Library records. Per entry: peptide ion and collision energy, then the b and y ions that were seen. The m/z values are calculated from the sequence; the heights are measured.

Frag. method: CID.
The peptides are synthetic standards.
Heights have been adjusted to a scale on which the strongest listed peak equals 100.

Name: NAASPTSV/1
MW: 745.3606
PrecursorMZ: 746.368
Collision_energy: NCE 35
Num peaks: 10
257.124 1 b3
306.166 2 y3
344.156 6 b4
403.219 100 y4
441.209 1 b5
490.251 37 y5
542.257 8 b6
561.288 10 y6
629.289 12 b7
632.325 2 y7

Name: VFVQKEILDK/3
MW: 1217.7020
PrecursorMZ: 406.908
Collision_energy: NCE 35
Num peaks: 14
147.113 1 y1
247.144 18 b2
262.140 2 y2
346.213 2 b3
366.208 2 b6^2
373.226 3 y6^2
375.224 7 y3
437.256 5 y7^2
486.790 100 y8^2
536.805 2 b9^2
560.324 34 y9^2
617.350 2 y5
731.409 1 b6
745.445 2 y6

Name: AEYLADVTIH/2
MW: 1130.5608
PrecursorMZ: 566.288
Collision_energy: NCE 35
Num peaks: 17
201.087 15 b2
269.161 55 y2
364.150 35 b3
370.208 30 y3
384.716 5 y7^2
466.248 65 y8^2
469.277 65 y4
477.234 50 b4
530.769 10 y9^2
548.271 50 b5
584.304 50 y5
655.341 100 y6
663.298 10 b6
762.367 50 b7
768.425 45 y7
863.415 5 b8
931.488 80 y8

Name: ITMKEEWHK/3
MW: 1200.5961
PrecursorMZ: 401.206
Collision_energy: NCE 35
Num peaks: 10
142.589 5 y2^2
215.139 8 b2
235.629 2 y3^2
300.150 2 y4^2
428.719 2 y6^2
470.251 1 y3
494.239 72 y7^2
528.253 5 b8^2
544.763 100 y8^2
728.336 1 y5

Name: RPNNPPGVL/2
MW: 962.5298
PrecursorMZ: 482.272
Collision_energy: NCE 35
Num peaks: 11
231.170 2 y2
254.161 5 b2
367.191 3 b7^2
368.204 3 b3
385.245 7 y4
416.725 100 b8^2
579.300 3 b5
596.340 2 y6
710.383 2 y7
733.374 5 b7
832.442 20 b8

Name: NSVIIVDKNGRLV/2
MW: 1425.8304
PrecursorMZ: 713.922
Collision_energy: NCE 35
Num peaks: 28
202.082 1 b2
301.151 50 b3
343.719 3 y6^2
387.271 2 y3
401.233 2 y7^2
414.235 30 b4
444.293 11 y4
450.767 4 y8^2
492.280 2 b9^2
507.309 16 y9^2
527.319 16 b5
558.336 32 y5
563.851 42 y10^2
598.841 38 b11^2
613.385 19 y11^2
626.387 8 b6
655.383 22 b12^2
656.901 12 y12^2
686.431 73 y6
741.414 8 b7
801.458 70 y7
869.509 2 b8
900.526 100 y8
983.552 4 b9
1013.610 88 y9
1040.573 1 b10
1126.694 50 y10
1225.763 4 y11

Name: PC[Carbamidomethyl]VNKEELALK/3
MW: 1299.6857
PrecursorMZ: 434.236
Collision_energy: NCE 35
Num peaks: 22
147.113 7 y1
258.091 7 b2
260.197 5 y2
300.152 1 b5^2
331.234 7 y3
351.705 2 y6^2
357.159 6 b3
364.673 5 b6^2
415.753 100 y7^2
429.195 6 b7^2
444.318 7 y4
471.202 8 b4
472.774 7 y8^2
485.737 3 b8^2
521.255 9 b9^2
522.308 14 y9^2
573.361 12 y5
577.797 5 b10^2
599.297 5 b5
602.324 24 y10^2
702.403 5 y6
1041.503 1 b9

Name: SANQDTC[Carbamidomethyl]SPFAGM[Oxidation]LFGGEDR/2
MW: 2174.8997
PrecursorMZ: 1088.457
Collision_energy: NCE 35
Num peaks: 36
401.178 2 b4
419.188 2 y3
476.210 8 y4
516.205 7 b5
533.231 41 y5
534.743 6 y10^2
617.253 4 b6
656.803 1 y12^2
680.300 35 y6
777.283 6 b7
793.384 29 y7
830.858 4 y15^2
864.315 13 b8
888.372 1 y16^2
940.419 10 y8
952.401 9 y17^2
961.368 1 b9
997.441 73 y9
1009.423 25 y18^2
1044.941 2 y19^2
1068.478 46 y10
1108.436 6 b10
1179.474 18 b11
1215.546 6 y11
1236.495 3 b12
1312.599 100 y12
1383.530 8 b13
1399.631 51 y13
1496.615 13 b14
1559.662 20 y14
1643.683 20 b15
1660.709 19 y15
1700.704 4 b16
1757.726 3 b17
1775.736 11 y16
1886.768 4 b18

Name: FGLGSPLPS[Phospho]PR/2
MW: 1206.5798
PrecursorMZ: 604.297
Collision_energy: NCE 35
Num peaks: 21
205.097 3 b2
272.172 18 y2
318.181 4 b3
373.683 4 y6^2
375.203 4 b4
417.199 5 y7^2
439.170 5 y3
462.235 26 b5
502.252 9 y9^2
530.763 4 y10^2
536.223 35 y4
559.287 3 b6
649.307 9 y5
672.372 18 b7
746.360 100 y6
769.424 1 b8
833.392 11 y7
890.413 19 y8
936.423 2 b9
1003.497 1 y9
1060.519 4 y10

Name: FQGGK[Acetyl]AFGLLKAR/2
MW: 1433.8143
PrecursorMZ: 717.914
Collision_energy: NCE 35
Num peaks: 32
246.156 10 y2
276.134 12 b2
316.164 1 b6^2
333.156 3 b3
374.251 18 y3
389.698 1 b7^2
390.177 2 b4
438.277 1 y8^2
487.335 25 y4
523.329 3 y9^2
531.293 1 b10^2
551.840 8 y10^2
560.283 7 b5
580.351 76 y11^2
595.340 6 b11^2
600.419 9 y5
630.859 1 b12^2
631.320 7 b6
644.380 29 y12^2
657.441 58 y6
778.388 5 b7
804.509 61 y7
835.410 2 b8
875.546 79 y8
948.494 6 b9
1045.652 12 y9
1061.578 7 b10
1102.673 13 y10
1159.695 100 y11
1189.673 5 b11
1260.710 8 b12
1287.753 2 y12

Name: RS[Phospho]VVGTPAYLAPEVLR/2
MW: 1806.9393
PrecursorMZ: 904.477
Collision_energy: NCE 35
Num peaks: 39
288.203 3 y2
324.107 9 b2
387.271 17 y3
423.175 1 b3
424.705 14 b8^2
516.314 2 y4
522.244 28 b4
562.779 1 b10^2
564.824 36 y10^2
579.265 9 b5
598.297 1 b11^2
613.367 61 y5
615.348 2 y11^2
643.859 7 y12^2
646.824 1 b12^2
680.313 13 b6
684.404 36 y6
693.393 2 y13^2
742.927 3 y14^2
760.879 3 b14^2
777.365 4 b7
797.488 19 y7
817.421 3 b15^2
826.426 3 y15^2
848.403 19 b8
960.551 20 y8
1011.466 7 b9
1031.588 4 y9
1124.550 18 b10
1128.641 100 y10
1195.587 26 b11
1229.689 18 y11
1286.710 44 y12
1385.779 20 y13
1421.682 5 b13
1484.847 12 y14
1520.751 3 b14
1633.835 8 b15
1651.845 2 y15

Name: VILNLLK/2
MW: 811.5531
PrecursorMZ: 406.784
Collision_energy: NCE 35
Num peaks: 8
147.113 1 y1
213.160 25 b2
326.244 2 b3
487.324 4 y4
553.371 1 b5
600.408 100 y5
666.455 2 b6
713.492 4 y6

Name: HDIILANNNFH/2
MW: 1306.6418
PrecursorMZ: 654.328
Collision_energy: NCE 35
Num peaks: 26
253.093 27 b2
303.145 5 y2
358.659 2 y6^2
366.177 28 b3
389.216 9 b7^2
417.188 5 y3
446.238 2 b8^2
471.743 2 y8^2
479.261 39 b4
503.259 5 b9^2
528.285 6 y9^2
531.231 29 y4
576.793 11 b10^2
585.799 37 y10^2
592.345 38 b5
645.274 100 y5
663.382 13 b6
716.311 54 y6
777.425 9 b7
829.395 66 y7
891.468 7 b8
942.479 52 y8
1005.511 12 b9
1055.563 44 y9
1152.580 30 b10
1170.590 16 y10